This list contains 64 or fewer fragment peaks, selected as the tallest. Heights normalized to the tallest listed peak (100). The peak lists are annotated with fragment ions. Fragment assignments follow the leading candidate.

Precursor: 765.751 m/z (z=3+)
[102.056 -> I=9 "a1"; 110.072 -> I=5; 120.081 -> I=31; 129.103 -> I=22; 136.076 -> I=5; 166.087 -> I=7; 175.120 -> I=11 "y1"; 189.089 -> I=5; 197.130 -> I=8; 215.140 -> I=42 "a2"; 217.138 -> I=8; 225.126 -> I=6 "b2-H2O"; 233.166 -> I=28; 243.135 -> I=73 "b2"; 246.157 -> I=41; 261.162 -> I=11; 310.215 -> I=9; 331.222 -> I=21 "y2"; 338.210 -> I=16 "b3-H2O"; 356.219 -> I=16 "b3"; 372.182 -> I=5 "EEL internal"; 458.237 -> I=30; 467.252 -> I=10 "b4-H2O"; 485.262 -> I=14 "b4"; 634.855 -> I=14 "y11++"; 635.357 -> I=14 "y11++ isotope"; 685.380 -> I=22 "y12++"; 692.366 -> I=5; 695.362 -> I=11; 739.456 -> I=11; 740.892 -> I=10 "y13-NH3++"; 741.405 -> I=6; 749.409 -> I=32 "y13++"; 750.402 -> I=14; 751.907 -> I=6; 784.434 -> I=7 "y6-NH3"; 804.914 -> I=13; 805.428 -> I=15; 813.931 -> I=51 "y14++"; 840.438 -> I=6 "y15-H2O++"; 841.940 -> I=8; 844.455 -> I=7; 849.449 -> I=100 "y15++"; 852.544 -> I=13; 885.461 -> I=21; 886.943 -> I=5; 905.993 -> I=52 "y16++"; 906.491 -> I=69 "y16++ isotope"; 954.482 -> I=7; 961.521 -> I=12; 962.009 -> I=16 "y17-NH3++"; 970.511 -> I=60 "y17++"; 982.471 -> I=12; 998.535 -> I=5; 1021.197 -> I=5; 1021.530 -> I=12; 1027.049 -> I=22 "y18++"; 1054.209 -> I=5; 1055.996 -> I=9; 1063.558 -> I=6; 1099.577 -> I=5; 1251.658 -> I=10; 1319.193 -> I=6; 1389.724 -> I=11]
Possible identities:
* ELIELAEQTPAAVEELIDRR, high
PTMs: none | Calculated mass: 2294.2118 Da | Backbone bonds with an ion: 10 of 19 | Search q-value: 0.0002 | Protein: Methionine--tRNA ligase (metG, A0A1M6HVC8) | Location: 383-402 | Precursor neutral mass: 2294.231 Da | Order not shown by the fragments: E1-L2, P10-D18

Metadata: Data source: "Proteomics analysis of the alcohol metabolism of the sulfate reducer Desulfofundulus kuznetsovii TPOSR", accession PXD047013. The sample was sourced from Desulfofundulus sp. TPOSR. Sample details: strain: TPOSR (DSM 110707); genome: GCF_011393055.1; material: cells; treatment: lactate (20 mM) as electron donor; time: mid-exponential phase. Peptides were generated by digestion with trypsin. The instrument was Orbitrap Exploris 480, and the fragmentation method was HCD.